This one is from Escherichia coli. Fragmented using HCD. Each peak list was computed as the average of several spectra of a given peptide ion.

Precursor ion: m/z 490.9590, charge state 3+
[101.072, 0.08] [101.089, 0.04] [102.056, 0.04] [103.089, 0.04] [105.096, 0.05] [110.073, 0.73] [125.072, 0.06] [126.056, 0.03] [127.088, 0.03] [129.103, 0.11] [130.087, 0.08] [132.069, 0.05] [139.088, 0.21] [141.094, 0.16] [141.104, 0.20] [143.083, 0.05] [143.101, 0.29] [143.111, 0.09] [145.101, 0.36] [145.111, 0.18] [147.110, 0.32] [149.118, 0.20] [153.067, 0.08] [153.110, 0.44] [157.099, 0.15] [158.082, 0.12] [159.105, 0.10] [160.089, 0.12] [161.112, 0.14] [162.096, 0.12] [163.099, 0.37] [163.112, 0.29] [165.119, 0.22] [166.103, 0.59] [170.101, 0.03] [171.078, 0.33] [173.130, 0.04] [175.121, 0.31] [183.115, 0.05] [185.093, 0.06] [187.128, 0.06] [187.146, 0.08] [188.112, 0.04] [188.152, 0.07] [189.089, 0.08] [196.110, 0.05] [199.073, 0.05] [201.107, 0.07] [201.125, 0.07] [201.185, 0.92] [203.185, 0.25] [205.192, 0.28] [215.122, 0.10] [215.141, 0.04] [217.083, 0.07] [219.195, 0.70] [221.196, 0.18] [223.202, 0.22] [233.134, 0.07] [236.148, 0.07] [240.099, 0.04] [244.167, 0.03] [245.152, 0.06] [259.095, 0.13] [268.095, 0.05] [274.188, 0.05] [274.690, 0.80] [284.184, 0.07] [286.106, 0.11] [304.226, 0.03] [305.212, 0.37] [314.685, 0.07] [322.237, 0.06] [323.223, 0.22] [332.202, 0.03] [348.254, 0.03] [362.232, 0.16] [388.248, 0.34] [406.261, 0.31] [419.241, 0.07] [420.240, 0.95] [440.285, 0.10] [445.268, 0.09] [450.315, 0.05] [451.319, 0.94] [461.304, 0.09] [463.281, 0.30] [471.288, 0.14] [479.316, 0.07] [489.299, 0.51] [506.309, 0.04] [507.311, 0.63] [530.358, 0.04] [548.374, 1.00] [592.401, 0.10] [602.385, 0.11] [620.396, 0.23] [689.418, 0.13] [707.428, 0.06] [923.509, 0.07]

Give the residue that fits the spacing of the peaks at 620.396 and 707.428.
Between the peaks lies a gap of 87.032, matching serine (S), for which the residue mass is 87.032.

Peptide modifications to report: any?
Yep: an iTRAQ 8-plex tag on the N-terminus and an iTRAQ 8-plex tag on K8.

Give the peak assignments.
- 451.319: y1 +K(itraq8)
- 548.374: y2 +P
- 274.690: y2++
- 332.202: y3++ +D
- 406.261: b1 +(itraq8)-T
- 507.311: b2 +T
- 620.396: b3 +L
- 707.428: b4 +S
- 923.509: b6 +TD
- 530.358: y2-H2O
- 489.299: b2-H2O
- 602.385: b3-H2O
- 689.418: b4-H2O
- 479.316: a2
- 592.401: a3
- 305.212: whole tag

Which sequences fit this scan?
  (itraq8)-TTLSTDPK(itraq8) | 99%

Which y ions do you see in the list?
y1, y2 and y3.

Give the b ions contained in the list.
b1, b2, b3, b4 and b6.